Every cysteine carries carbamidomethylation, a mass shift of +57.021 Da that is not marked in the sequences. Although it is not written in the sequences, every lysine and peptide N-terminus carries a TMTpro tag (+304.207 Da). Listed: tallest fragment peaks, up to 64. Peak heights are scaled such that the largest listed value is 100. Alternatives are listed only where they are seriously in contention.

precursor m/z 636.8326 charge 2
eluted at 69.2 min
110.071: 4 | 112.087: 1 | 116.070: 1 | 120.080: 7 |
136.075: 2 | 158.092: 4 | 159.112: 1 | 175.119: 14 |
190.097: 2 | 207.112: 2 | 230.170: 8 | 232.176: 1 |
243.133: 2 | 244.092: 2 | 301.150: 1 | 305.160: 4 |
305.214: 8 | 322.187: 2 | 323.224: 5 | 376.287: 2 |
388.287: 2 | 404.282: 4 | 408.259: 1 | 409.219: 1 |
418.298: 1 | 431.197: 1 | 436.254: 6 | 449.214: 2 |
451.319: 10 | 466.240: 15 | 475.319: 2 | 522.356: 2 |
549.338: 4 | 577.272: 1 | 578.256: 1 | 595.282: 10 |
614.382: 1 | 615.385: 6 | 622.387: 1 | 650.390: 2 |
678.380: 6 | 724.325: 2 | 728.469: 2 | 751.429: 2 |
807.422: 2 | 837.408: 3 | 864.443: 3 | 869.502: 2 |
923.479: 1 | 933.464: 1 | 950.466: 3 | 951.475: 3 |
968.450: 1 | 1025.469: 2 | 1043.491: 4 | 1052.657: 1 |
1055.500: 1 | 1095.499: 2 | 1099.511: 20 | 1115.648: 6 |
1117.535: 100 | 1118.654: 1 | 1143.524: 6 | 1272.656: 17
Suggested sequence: MLEEGSFR (99%)
Mods: only the fixed ones | Molecular formula: C49[13C]7H90N12[15N]2O17S | Matched intensity: 36% | Precursor neutral mass: 1271.651 Da | Residues the ladder does not order: none
Identified fragments:
ion	m/z
p+	1272.656
y4+	466.240
y1+	175.119
y5+	595.282
intact tag	305.214
Imm-F	120.080
b3+	678.380
b1+	436.254
b2+	549.338
y2-NH3+	305.160
y1-NH3+	158.092
y7+	837.408
b6+	951.475
b5+	864.443
y4-NH3+	449.214
y2+	322.187
b4+	807.422
a3+	650.390
y6+	724.325
b6-H2O+	933.464
y5-NH3+	578.256
y5-H2O+	577.272
y3+	409.219
a1+	408.259
Imm-R-NH3	112.087
a6+	923.479

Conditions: The sample material stems from Mus musculus. The sample: material: chondrocytes; extract: total protein (unenriched); fraction: 11. Digest: trypsin. The experiment used Orbitrap Fusion Lumos as its mass spectrometer.